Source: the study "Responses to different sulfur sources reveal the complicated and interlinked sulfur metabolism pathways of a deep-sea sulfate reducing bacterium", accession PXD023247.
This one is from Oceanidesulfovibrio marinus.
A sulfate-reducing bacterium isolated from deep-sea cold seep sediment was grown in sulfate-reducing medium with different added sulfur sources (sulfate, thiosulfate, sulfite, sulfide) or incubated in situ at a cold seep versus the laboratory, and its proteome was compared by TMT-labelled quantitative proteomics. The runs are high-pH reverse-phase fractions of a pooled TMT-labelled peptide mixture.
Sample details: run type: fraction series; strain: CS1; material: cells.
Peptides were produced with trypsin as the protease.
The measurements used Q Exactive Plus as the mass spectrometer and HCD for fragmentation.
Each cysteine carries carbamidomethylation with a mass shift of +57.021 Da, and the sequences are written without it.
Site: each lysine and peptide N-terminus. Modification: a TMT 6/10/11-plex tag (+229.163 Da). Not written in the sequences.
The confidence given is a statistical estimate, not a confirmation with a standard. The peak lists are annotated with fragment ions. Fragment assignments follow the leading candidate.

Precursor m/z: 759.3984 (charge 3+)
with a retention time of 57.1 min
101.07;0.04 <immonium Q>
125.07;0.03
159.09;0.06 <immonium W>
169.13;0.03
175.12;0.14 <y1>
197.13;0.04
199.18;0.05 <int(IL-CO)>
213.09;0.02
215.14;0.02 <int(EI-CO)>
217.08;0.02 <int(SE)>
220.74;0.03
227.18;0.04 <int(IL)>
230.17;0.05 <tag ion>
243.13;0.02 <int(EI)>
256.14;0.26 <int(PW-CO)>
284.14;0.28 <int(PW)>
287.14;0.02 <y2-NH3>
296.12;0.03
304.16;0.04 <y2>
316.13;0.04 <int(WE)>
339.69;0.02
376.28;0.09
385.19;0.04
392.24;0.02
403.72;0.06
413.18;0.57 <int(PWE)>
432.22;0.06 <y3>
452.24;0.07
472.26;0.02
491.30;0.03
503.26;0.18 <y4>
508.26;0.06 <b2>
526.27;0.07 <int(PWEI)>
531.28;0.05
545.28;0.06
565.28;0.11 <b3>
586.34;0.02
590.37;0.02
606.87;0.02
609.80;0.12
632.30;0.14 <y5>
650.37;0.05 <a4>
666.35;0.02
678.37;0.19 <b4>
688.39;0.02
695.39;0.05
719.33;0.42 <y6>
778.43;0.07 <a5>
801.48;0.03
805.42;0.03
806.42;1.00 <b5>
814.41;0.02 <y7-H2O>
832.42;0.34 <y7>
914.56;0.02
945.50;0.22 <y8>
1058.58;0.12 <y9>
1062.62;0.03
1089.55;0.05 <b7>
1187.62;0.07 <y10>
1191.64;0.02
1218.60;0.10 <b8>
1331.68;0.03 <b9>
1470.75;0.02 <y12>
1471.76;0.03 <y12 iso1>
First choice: YDGLQPWEILLSEAQER 0.99
Modified residues: only the fixed ones; Molecular formula: C100[13C]4H159N24[15N]O32; Monoisotopic mass: 2275.1688 Da; Explained intensity: 83%; Source protein: Phosphoribosylformylglycinamidine synthase subunit PurL (purL, A0ABX6NF98); Location: 538-554; Species: Oceanidesulfovibrio marinus; Precursor neutral mass: 2275.173 Da; Order taken from the database: Y1-D2, P6-W7